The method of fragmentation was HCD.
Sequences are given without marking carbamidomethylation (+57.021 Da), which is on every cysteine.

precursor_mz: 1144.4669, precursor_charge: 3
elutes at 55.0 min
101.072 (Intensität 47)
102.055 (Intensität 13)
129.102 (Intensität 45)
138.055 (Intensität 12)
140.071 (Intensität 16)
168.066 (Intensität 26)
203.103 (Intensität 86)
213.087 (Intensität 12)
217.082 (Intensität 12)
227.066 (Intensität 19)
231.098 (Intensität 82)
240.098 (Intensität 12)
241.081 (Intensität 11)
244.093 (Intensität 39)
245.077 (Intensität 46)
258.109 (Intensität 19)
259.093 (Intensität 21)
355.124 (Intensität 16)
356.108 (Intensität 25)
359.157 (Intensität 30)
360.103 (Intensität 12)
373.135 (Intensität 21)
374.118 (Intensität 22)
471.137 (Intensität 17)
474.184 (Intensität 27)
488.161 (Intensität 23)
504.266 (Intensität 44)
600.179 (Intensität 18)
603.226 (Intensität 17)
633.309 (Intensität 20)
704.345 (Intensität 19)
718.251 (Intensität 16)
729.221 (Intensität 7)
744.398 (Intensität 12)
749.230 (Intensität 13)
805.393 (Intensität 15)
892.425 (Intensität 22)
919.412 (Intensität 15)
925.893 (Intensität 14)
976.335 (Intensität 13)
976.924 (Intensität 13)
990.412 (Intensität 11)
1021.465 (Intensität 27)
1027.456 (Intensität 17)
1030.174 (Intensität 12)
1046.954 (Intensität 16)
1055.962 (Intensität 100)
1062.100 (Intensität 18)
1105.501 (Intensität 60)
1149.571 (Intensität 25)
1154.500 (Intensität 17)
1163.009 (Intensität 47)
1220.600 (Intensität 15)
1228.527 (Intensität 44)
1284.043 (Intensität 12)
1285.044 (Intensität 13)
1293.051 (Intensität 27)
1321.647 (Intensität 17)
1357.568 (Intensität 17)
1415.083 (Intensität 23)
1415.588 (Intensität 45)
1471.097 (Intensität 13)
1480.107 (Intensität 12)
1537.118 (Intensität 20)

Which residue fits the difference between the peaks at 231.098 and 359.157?
Taking the difference yields 128.059, in agreement with glutamine (Q), residue mass 128.059.

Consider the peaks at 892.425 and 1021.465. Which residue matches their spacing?
Between the peaks lies a gap of 129.040, matching glutamate (E), for which the residue mass is 129.043.

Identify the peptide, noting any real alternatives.
TEQDEDEEMDVGTDEEEETAKESTAEKDEL
Posterior probability: 99%
Also possible: none

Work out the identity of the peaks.
1055.962  y19(2+)
203.103  a2
231.098  b2
1105.501  y20(2+)
1163.009  y21(2+)
101.072  immonium Q
245.077  internal DE
1415.588  y25(2+) M+1
1228.527  y22(2+)
504.266  y4
244.093  internal QD
359.157  b3
1021.465  y9
1293.051  y23(2+)
474.184  b4
1149.571  y10
356.108  internal EDE-H2O
488.161  internal QDED
1415.083  y25(2+)
892.425  y8
374.118  internal EDE
259.093  internal EE
373.135  internal EQD
633.309  y5
1537.118  y27(2+)
227.066  internal DE-H2O
704.345  y6
258.109  internal EQ
1321.647  y12
1154.500  y21-NH3(2+)
1357.568  y24(2+)
1027.456  y18(2+)
603.226  b5
1046.954  y19-H2O(2+)
718.251  b6
355.124  internal EQD-H2O
919.412  y16(2+)
1220.600  y11
805.393  y7
976.924  y17(2+)
102.055  immonium E
1471.097  y26-NH3(2+)
976.335  b8
1284.043  y23-H2O(2+)
240.098  internal EQ-H2O
360.103  internal DED
213.087  b2-H2O
217.082  internal TD
241.081  internal EE-H2O

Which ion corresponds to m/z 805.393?
The signal at m/z 805.393 corresponds to y7, namely the last 7 residues (TAEKDEL), charge 1+.

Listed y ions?
y4, y5, y6, y7, y8, y9, y10, y11, y12, y16, y17, y18, y19, y20, y21, y22, y23, y24, y25 and y27.

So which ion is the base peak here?
That peak, m/z 1055.962, is y19(2+): the last 19 residues (GTDEEEETAKESTAEKDEL), charge 2+.